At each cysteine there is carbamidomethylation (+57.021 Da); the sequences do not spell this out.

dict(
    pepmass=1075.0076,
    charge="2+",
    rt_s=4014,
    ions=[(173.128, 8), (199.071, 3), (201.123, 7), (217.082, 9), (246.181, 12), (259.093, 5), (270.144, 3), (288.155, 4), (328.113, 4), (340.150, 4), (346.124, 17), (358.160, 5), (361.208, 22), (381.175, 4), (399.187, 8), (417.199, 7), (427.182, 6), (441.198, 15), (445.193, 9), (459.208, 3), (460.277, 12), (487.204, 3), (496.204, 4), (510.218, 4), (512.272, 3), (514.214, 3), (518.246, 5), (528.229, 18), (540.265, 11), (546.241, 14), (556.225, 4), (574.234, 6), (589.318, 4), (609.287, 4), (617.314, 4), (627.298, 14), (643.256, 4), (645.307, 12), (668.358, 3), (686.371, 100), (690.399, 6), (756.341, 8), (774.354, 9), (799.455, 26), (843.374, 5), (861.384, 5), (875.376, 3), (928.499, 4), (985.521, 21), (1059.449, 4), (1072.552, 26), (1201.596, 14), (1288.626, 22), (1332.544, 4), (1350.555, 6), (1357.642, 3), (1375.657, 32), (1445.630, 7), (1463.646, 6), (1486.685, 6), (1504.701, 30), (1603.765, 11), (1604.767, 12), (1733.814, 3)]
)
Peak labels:
mz,ion
173.13,a2
199.07,int SE-H2O
201.12,b2
217.08,int SE
246.18,y2
259.09,int EE
270.14,b3-H2O
288.16,b3
328.11,int SEE-H2O
340.15,int EEV-H2O
346.12,int SEE
358.16,int EEV
361.21,y3
399.19,b4-H2O
417.20,b4
441.20,int PEVD
445.19,int SEEV
459.21,int LSEE
460.28,y4
487.20,int EEVE
518.25,a5
528.23,b5-H2O
540.27,int PEVDV
546.24,b5
589.32,y5
617.31,a6
627.30,b6-H2O
645.31,b6
668.36,y6-H2O
686.37,y6
756.34,b7-H2O
774.35,b7
799.46,y7
843.37,b8-H2O
861.38,b8
928.50,y8
985.52,y9
1059.45,b10-H2O
1072.55,y10
1201.60,y11
1288.63,y12
1332.54,b13-H2O
1350.56,b13
1357.64,y13-H2O
1375.66,y13
1445.63,b14-H2O
1463.65,b14
1486.69,y14-H2O
1504.70,y14
1603.77,y15
1604.77,y15 M+1
Ranked matches:
1. SLSEEVESSESGELPEVDVK [very high]
Modified residues: none
Formula: C89H145N21O40
Calculated mass: 2147.9958 Da
Error: +2.3 ppm
Cleavages seen: 17 of 19
Taxon: Homo sapiens
Observed mass: 2148.001 Da
Order not shown by the fragments: S1-L2, V19-K20

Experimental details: The sample was sourced from Homo sapiens. Recorded for this sample: strain: A549; material: cells; treatment: TNF-alpha; extract: FLAG-TNF receptor complex pull-down, in-gel digestion; method: SILAC labelling; fraction: 1. Peptides were generated by digestion with trypsin. The experiment used HCD for fragmentation.